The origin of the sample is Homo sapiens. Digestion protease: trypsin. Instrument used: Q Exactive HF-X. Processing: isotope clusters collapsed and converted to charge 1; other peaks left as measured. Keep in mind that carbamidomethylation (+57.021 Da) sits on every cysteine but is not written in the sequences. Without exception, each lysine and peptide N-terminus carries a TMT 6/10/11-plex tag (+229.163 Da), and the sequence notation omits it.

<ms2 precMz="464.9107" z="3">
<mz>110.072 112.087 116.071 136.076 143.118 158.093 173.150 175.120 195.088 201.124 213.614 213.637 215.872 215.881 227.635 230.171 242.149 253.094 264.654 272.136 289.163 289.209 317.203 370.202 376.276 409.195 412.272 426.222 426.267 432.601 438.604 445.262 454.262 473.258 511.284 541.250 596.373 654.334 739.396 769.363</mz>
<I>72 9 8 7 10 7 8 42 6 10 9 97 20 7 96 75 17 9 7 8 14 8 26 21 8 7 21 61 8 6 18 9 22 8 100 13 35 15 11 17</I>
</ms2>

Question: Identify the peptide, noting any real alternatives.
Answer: SHGIDLDHNR
Confidence in the match: almost certain
Next best: none found

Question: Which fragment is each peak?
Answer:
- 110.072: imm H
- 112.087: imm R-NH3
- 158.093: y1-NH3
- 175.120: y1
- 195.088: internal HG
- 213.614: y3++
- 227.635: b2++
- 230.171: intact tag
- 253.094: internal DH
- 272.136: y2-NH3
- 289.163: y2
- 289.209: a1
- 317.203: b1
- 370.202: b5++
- 409.195: y3-NH3
- 426.222: y3
- 426.267: a2
- 454.262: b2
- 511.284: b3
- 541.250: y4
- 654.334: y5
- 739.396: b5
- 769.363: y6

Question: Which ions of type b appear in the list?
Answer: b1, b2, b3 and b5.